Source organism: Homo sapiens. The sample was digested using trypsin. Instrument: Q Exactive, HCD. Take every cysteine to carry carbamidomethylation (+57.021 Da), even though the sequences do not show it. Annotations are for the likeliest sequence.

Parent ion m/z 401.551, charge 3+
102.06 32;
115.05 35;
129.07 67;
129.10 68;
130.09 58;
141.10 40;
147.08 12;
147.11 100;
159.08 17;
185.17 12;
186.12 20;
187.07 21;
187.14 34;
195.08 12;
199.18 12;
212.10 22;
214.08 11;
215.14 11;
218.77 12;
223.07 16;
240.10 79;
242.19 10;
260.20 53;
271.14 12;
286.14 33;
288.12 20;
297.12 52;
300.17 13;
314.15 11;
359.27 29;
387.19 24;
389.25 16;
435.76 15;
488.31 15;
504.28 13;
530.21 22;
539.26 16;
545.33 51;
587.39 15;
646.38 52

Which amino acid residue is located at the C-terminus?
Lysine (K)

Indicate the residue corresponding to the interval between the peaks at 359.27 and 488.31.
The spacing comes out at 129.04. That corresponds to glutamate (E), residue mass 129.04.

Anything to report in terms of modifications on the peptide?
Yes, the peptide bears a diglycine remnant of ubiquitin on K4.

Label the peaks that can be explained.
147.11 is y1 | 260.20 is y2 | 359.27 is y3 | 488.31 is y4 | 545.33 is y5 | 646.38 is y6 | 129.10 is y1-H2O | 130.09 is y1-NH3 | 242.19 is y2-H2O | 435.76 is y7-H2O++ | 240.10 is b2-H2O | 297.12 is b3-H2O | 539.26 is b4-H2O | 102.06 is a1 | 159.08 is TG internal | 187.07 is GE internal | 286.14 is GEV internal | 288.12 is TGE internal | 300.17 is GK(+114.04) internal | 387.19 is TGEV internal

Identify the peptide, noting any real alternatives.
EQGK(+114.04)TGEVIK (confidence 99%)